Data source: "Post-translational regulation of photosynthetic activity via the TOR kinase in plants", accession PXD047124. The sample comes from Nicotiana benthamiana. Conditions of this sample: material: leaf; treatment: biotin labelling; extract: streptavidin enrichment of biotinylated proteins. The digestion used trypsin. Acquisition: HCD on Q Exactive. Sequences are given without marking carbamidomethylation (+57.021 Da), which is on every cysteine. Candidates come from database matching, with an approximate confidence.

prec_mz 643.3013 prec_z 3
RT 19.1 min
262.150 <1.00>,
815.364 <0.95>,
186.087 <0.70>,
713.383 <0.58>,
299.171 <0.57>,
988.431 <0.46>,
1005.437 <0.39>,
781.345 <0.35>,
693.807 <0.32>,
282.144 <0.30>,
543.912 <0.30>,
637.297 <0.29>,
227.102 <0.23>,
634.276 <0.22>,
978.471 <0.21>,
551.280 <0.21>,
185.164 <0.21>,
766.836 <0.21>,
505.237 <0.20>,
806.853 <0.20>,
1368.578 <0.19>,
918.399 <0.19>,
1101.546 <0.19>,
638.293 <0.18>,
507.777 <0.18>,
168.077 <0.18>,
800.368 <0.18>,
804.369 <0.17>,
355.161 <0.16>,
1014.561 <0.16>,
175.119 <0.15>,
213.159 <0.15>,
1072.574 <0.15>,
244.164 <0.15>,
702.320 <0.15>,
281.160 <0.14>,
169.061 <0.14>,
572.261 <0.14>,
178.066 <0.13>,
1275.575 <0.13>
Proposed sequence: QGLPEQNGVSHFEAGDSR (prob. 99%)
Modifications: none
Molecular formula: C80H122N26O30
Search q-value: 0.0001
Ion assignments:
262.150 <1.00> (y2+),
815.364 <0.95> (y15++),
186.087 <0.70> (b2+),
713.383 <0.58> (unknown),
299.171 <0.57> (b3+),
988.431 <0.46> (unknown),
1005.437 <0.39> (y9+),
781.345 <0.35> (y7+),
693.807 <0.32> (y13-NH3++),
282.144 <0.30> (b3-NH3+),
543.912 <0.30> (y15+++),
637.297 <0.29> (precursor-H2O+++),
227.102 <0.23> (int(PE)),
634.276 <0.22> (y6+),
978.471 <0.21> (unknown),
551.280 <0.21> (unknown),
185.164 <0.21> (unknown),
766.836 <0.21> (y14++),
505.237 <0.20> (y5+),
806.853 <0.20> (y15-NH3++),
1368.578 <0.19> (unknown),
918.399 <0.19> (y8+),
1101.546 <0.19> (unknown),
638.293 <0.18> (y12++),
507.777 <0.18> (unknown),
168.077 <0.18> (b2-H2O+),
800.368 <0.18> (unknown),
804.369 <0.17> (unknown),
355.161 <0.16> (int(PEQ)),
1014.561 <0.16> (unknown),
175.119 <0.15> (y1+),
213.159 <0.15> (unknown),
1072.574 <0.15> (unknown),
244.164 <0.15> (unknown),
702.320 <0.15> (y13++),
281.160 <0.14> (b3-H2O+),
169.061 <0.14> (b2-NH3+),
572.261 <0.14> (y11-H2O++),
178.066 <0.13> (unknown),
1275.575 <0.13> (y12+)